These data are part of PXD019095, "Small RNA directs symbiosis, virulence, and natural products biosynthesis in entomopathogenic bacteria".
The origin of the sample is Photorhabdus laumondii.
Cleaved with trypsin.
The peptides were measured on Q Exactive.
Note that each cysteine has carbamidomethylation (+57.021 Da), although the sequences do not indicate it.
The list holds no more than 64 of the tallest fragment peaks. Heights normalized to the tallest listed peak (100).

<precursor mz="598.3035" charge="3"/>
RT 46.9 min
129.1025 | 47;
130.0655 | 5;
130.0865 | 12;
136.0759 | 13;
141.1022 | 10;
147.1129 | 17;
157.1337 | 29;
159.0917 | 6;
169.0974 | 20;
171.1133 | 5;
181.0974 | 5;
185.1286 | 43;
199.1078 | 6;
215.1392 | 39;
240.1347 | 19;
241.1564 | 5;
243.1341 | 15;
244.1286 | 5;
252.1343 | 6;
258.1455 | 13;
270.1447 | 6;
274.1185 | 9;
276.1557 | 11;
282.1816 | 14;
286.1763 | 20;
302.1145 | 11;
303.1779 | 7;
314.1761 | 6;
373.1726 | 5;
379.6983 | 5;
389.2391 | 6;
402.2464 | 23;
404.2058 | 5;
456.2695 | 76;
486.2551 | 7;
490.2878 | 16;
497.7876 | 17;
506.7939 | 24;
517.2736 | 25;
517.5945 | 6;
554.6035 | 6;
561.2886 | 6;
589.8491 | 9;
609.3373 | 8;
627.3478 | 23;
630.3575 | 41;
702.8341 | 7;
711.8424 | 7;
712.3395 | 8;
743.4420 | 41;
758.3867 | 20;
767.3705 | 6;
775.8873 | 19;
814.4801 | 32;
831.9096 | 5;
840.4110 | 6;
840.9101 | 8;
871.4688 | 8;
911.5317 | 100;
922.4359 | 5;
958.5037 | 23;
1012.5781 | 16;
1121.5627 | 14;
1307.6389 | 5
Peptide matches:
* IEKDWYSLMHTIEK 99%
Mods: none
Formula: C82H125N19O24S
Precursor mass error: +1.2 ppm
Explained intensity: 38%
Bond coverage: 13 of 13
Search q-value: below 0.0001
Protein match: Stringent starvation protein A (sspA, A0A6L9JJN5)
Species: Photorhabdus laumondii
Observed mass: 1791.889 Da
Order not fixed by the main ion series: none
Labelled peaks: y1-H2O = 129.1025, y2-NH3++ = 130.0655, y1-NH3 = 130.0865, imm. Y = 136.0759, y1 = 147.1129, imm. W = 159.0917, a2 = 215.1392, b2 = 243.1341, y2-H2O = 258.1455, y2 = 276.1557, y5++ = 314.1761, EKD internal = 373.1726, y6++ = 379.6983, y3 = 389.2391, b4 = 486.2551, y4 = 490.2878, y12+++ = 517.5945, y9++ = 561.2886, y5-H2O = 609.3373, y5 = 627.3478, b11++ = 702.8341, y11++ = 711.8424, y11++ 13C = 712.3395, y6 = 758.3867, y12-NH3++ = 767.3705, y12++ = 775.8873, y13++ = 840.4110, y13++ 13C = 840.9101, y7 = 871.4688, b7 = 922.4359, y8 = 958.5037, y9 = 1121.5627, y10 = 1307.6389
Probably mixed in: ALTPALIDVGAR (2+), giving b2 = 185.1286, b3 = 286.1763, y3 = 303.1779, y4 = 402.2464, y5 = 517.2736, y6 = 630.3575, y7 = 743.4420, y8 = 814.4801, y9 = 911.5317, y10 = 1012.5781